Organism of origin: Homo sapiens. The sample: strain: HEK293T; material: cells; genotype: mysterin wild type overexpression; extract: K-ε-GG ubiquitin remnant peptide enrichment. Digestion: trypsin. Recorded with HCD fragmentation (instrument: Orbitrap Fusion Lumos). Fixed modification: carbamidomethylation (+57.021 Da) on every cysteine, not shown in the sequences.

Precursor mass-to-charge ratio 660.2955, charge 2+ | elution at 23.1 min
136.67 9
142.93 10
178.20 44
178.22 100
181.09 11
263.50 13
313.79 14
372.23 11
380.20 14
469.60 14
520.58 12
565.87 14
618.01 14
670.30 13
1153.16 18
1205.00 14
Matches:
1. K[GG]HSEEM[Oxidation]ICR: 0.60
2. other: 0.40
Peak assignments: 380.20 -> b2